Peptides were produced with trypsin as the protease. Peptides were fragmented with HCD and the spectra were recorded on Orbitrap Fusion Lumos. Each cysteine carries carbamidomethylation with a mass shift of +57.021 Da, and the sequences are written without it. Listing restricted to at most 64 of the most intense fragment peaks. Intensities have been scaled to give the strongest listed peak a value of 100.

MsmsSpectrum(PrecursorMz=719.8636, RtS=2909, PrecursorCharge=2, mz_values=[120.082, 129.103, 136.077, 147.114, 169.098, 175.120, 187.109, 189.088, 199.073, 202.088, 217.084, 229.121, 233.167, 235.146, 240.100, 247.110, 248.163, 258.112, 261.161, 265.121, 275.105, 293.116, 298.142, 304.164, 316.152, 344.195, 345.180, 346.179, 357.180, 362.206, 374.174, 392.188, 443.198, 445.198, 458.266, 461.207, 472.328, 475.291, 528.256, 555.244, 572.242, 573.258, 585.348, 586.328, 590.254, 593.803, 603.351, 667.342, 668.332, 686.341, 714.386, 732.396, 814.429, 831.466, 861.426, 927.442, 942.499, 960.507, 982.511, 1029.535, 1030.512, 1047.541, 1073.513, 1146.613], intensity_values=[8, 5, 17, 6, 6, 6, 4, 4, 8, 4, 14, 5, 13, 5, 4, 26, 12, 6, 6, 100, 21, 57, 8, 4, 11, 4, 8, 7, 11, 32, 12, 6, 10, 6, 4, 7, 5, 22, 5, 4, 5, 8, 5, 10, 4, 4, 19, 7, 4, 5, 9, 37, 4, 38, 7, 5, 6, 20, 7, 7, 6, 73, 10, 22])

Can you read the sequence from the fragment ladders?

With a charge of 2+, the precursor at m/z 719.8636 amounts to 1437.713 Da as a neutral molecule.

y series read C-terminus first; origin at water plus a proton (19.018):
y1 147.114: +128.096 = K
y2 248.163: +101.049 = T
y3 362.206: +114.043 = N
y4 475.291: +113.085 = L/I
y5 603.351: +128.060 = Q
y6 732.396: +129.045 = E
y7 831.466: +99.070 = V
y8 960.507: +129.041 = E
y9 1047.541: +87.034 = S
y10 1146.613: +99.072 = V
The last y ion falls 292.11 short of MH+, which corresponds to possibly E + Y (order not shown)

For the b series, read from the N-terminus and start from a proton (1.007):
b2 293.116: +292.109 = possibly E + Y (order not shown)
b3 392.188: +99.072 = V

Partial sequence: {292.109}VSEVEQLNTK. Any L could be I.

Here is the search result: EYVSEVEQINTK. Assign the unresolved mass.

292.109 = EY (calculated 292.106)
Whole peptide: calculated 1437.699 Da, measured 1437.713.

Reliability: firm
Peak annotations:
* 147.114 = y1
* 248.163 = y2
* 362.206 = y3
* 475.291 = y4
* 603.351 = y5
* 732.396 = y6
* 831.466 = y7
* 960.507 = y8
* 1047.541 = y9
* 1146.613 = y10
* 293.116 = b2
* 392.188 = b3
* 129.103 = y1-H2O
* 344.195 = y3-H2O
* 345.180 = y3-NH3
* 458.266 = y4-NH3
* 586.328 = y5-NH3
* 714.386 = y6-H2O
* 942.499 = y8-H2O
* 1029.535 = y9-H2O
* 1030.512 = y9-NH3
* 275.105 = b2-H2O
* 374.174 = b3-H2O
* 461.207 = b4-H2O
* 590.254 = b5-H2O
* 265.121 = a2
* 169.098 = internal VS-H2O
* 187.109 = internal VS
* 189.088 = internal SE-CO
* 199.073 = internal SE-H2O
* 217.084 = internal SE
* 229.121 = internal EV
* 240.100 = internal EQ-H2O
* 258.112 = internal EQ
* 298.142 = internal VSE-H2O
* 316.152 = internal VSE
* 357.180 = internal VEQ
* 445.198 = internal SEVE
* 136.077 = immonium Y